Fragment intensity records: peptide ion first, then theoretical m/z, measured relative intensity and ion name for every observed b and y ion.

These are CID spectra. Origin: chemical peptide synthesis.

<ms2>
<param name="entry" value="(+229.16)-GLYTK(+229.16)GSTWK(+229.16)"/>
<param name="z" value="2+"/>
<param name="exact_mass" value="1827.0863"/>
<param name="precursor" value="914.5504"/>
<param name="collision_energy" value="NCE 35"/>
<mz>287.19 376.28 400.28 511.33 539.84 562.36 563.34 583.35 633.88 663.40 664.39 714.92 726.92 750.43 771.46 807.46 1021.64 1078.67 1164.71 1165.70 1265.76 1266.75 1428.83 1452.83 1541.91</mz>
<intensity>120 470 250 40 30 470 430 170 330 250 290 410 190 210 300 1000 480 210 390 330 500 480 370 320 60</intensity>
<annotation>"b1" "y1" "b2" "b5^2" "b6^2" "y2" "b3" "b7^2" "b8^2" "y3" "b4" "y8^2" "b9^2" "y4" "y9^2" "y5" "b5" "b6" "y6" "b7" "y7" "b8" "y8" "b9" "y9"</annotation>
</ms2>

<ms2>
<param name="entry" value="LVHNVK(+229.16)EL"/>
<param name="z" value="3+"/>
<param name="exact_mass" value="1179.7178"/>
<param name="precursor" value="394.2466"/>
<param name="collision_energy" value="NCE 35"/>
<mz>132.10 213.16 261.14 282.17 359.24 416.26 460.80 464.26 484.79 525.32 534.32 563.33 618.40</mz>
<intensity>90 10 50 30 10 10 540 30 60 1000 110 20 40</intensity>
<annotation>"y1" "b2" "y2" "b5^2" "y4^2" "y5^2" "b6^2" "b4" "y6^2" "b7^2" "y7^2" "b5" "y3"</annotation>
</ms2>

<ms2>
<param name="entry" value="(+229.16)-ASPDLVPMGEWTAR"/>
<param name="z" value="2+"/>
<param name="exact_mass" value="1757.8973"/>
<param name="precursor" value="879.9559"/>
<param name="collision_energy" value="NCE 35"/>
<mz>301.21 388.24 485.29 533.28 600.32 662.33 686.34 713.40 719.35 729.86 812.47 850.39 909.52 947.44 1040.56 1046.51 1097.59 1159.59 1226.63 1274.62 1371.67 1412.71 1458.70 1513.76 1584.79</mz>
<intensity>190 300 10 240 1000 20 20 410 60 10 850 50 10 890 40 160 30 920 190 40 440 30 200 20 70</intensity>
<annotation>"b1" "b2" "b3" "y4" "b4" "y5" "y12^2" "b5" "y6" "y13^2" "b6" "y7" "b7" "y8" "b8" "y9" "b9" "y10" "b10" "y11" "y12" "b11" "y13" "b12" "b13"</annotation>
</ms2>

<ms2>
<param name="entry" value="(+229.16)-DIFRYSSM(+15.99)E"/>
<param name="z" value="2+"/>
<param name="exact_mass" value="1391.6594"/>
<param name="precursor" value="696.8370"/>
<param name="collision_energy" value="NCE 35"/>
<mz>295.10 345.20 381.23 382.13 458.28 462.76 506.28 549.79 605.35 623.31 632.22 761.45 788.32 924.51 935.39 1011.55 1048.48 1098.58 1245.61</mz>
<intensity>50 510 160 70 150 90 100 190 200 340 1000 160 70 30 120 40 370 40 10</intensity>
<annotation>"y2" "b1" "b4^2" "y3" "b2" "b5^2" "b6^2" "b7^2" "b3" "b8^2" "y5" "b4" "y6" "b5" "y7" "b6" "y8" "b7" "b8"</annotation>
</ms2>

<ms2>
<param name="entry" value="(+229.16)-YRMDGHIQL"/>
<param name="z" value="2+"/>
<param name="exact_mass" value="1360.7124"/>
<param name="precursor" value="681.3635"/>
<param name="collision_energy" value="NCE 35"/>
<mz>260.16 373.24 398.20 426.72 495.24 549.33 551.79 567.32 615.82 795.40 852.42 969.49 989.48 1102.57</mz>
<intensity>20 20 30 10 210 40 330 150 1000 350 20 10 80 100</intensity>
<annotation>"y2" "y3" "b4^2" "b5^2" "b6^2" "b2" "b7^2" "y5" "b8^2" "b4" "b5" "y8" "b6" "b7"</annotation>
</ms2>

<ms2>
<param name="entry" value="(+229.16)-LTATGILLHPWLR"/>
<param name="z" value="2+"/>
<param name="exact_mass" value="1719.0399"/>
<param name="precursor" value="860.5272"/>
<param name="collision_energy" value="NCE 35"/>
<mz>288.20 343.25 444.30 467.78 474.28 515.34 552.84 571.34 575.36 616.39 623.89 638.88 673.41 689.40 708.39 716.93 773.47 786.49 821.48 899.58 934.56 1012.66 1047.65 1104.67 1149.72 1205.72 1246.77 1276.75 1377.80 1432.85 1545.94</mz>
<intensity>20 450 250 10 50 280 50 940 110 240 60 20 420 40 700 120 200 580 400 770 450 1000 150 540 590 500 20 350 780 20 100</intensity>
<annotation>"y2" "b1" "b2" "y7^2" "y3" "b3" "y9^2" "y4" "b9^2" "b4" "b10^2" "y11^2" "b5" "y12^2" "y5" "b11^2" "b12^2" "b6" "y6" "b7" "y7" "b8" "y8" "y9" "b9" "y10" "b10" "y11" "y12" "b11" "b12"</annotation>
</ms2>

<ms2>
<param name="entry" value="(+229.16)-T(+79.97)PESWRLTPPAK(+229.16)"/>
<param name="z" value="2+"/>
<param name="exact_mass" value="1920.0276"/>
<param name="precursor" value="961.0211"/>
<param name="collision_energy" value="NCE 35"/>
<mz>376.28 411.18 447.31 506.33 544.37 590.29 599.37 637.28 640.82 641.42 642.88 689.34 707.41 724.31 737.87 742.47 755.93 773.39 855.55 910.39 1011.65 1066.49 1179.58 1197.73 1280.62 1284.76 1474.73 1510.86 1545.77</mz>
<intensity>120 220 30 10 90 10 20 70 80 1000 320 20 10 60 50 110 880 120 100 70 80 40 60 120 100 160 20 560 30</intensity>
<annotation>"y1" "b1" "y2" "y7^2" "y3" "b7^2" "y8^2" "b3" "b8^2" "y4" "y9^2" "b9^2" "y10^2" "b4" "b10^2" "y5" "y11^2" "b11^2" "y6" "b5" "y7" "b6" "b7" "y8" "b8" "y9" "b10" "y11" "b11"</annotation>
</ms2>

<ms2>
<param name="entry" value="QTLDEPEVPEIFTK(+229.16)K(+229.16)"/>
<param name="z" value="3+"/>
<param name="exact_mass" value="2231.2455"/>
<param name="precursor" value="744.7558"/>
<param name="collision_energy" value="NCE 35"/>
<mz>230.11 343.20 367.27 376.28 417.79 458.22 491.33 547.87 587.27 612.39 660.92 684.32 710.45 733.53 774.97 813.36 823.50 834.58 888.02 912.43 929.00 945.53 981.65 1002.08 1009.48 1052.60 1094.73 1138.53 1223.78 1251.61 1320.83 1398.68</mz>
<intensity>298 160 21 511 64 383 170 255 479 96 436 202 234 181 74 255 1000 138 245 266 138 213 181 192 64 53 223 128 21 43 202 32</intensity>
<annotation>"b2" "b3" "y2^2" "y1" "y3^2" "b4" "y4^2" "y5^2" "b5" "y6^2" "y7^2" "b6" "y8^2" "y2" "y9^2" "b7" "y10^2" "y3" "y11^2" "b8" "b14^2" "y12^2" "y4" "y13^2" "b9" "y14^2" "y5" "b10" "y6" "b11" "y7" "b12"</annotation>
</ms2>

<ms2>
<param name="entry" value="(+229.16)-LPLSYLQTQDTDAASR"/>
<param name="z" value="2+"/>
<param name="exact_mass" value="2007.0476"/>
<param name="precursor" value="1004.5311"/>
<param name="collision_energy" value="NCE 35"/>
<mz>333.19 343.25 404.23 440.31 519.25 546.75 553.39 603.29 620.30 640.42 684.82 735.33 803.49 833.41 863.39 916.57 964.43 1044.63 1092.49 1145.68 1205.58 1273.74 1368.64 1388.76 1455.67 1489.81 1568.76 1604.84 1665.81 1675.87 1746.91 1833.94</mz>
<intensity>10 300 330 30 30 20 80 10 360 110 10 90 150 160 70 170 240 140 130 50 220 40 130 300 170 20 40 200 1000 20 10 30</intensity>
<annotation>"y3" "b1" "y4" "b2" "y5" "y10^2" "b3" "y11^2" "y6" "b4" "y12^2" "y7" "b5" "y15^2" "y8" "b6" "y9" "b7" "y10" "b8" "y11" "b9" "y12" "b10" "y13" "b11" "y14" "b12" "y15" "b13" "b14" "b15"</annotation>
</ms2>